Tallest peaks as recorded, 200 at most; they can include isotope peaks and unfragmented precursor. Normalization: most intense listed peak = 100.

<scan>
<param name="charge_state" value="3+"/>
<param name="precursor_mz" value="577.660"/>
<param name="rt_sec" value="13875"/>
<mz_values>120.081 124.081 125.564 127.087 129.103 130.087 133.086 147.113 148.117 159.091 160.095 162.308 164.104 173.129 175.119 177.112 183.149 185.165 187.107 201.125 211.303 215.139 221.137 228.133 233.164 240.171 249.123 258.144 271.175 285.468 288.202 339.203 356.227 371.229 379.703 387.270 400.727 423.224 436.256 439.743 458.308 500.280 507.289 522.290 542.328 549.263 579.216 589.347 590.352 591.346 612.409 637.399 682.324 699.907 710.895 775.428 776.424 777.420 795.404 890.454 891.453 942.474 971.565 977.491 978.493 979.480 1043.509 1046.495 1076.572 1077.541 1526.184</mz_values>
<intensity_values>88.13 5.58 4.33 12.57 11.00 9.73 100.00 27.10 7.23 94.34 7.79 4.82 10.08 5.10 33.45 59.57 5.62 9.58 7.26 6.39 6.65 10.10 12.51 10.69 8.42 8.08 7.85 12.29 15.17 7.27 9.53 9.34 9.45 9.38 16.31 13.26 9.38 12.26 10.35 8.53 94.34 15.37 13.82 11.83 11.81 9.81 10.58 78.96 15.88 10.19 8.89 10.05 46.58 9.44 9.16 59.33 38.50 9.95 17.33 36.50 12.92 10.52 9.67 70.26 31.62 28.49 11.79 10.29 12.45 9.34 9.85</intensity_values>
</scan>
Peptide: (carb)-KLASVLVSDWMAVIR
Probability correct: 0.99
Other possibilities: none
Modifications: carbamylation on the N-terminus
Chemical formula: C78H131N21O21S
Calculated monoisotopic mass: 1729.9549 Da
Bond coverage: 10 of 14
Protein match: Serine/threonine-protein phosphatase 1 regulatory subunit 10 (PPP1R10, Q96QC0)
Position in protein: 131-145
Organism: Homo sapiens
Precursor neutral mass: 1729.958 Da
Residues the ladder does not order: K1-A3, S4-V5, L6-V7
Peak annotations: y_1 = 175.119, y_2 = 288.202, y_3 = 387.270, y_4 = 458.308, y_5 = 589.347, y_6 = 775.428, y_7 = 890.454, y_8 = 977.491, b_3 = 356.227, b_5 = 542.328, y_2-NH3 = 271.175, y_6-NH3 2+ = 379.703, b_3-NH3 = 339.203, b_6-H2O = 637.399, int. SV = 187.107, int. ASV = 258.144, int. LASV = 371.229, immonium W = 159.091, immonium W 13C = 160.095, y_5 13C = 590.352, y_6 13C = 776.424, y_7 13C = 891.453, y_8 13C = 978.493

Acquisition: Sample from Homo sapiens. Sample conditions: strain: LoVo. Digested with trypsin. MS2 fragmentation method: HCD.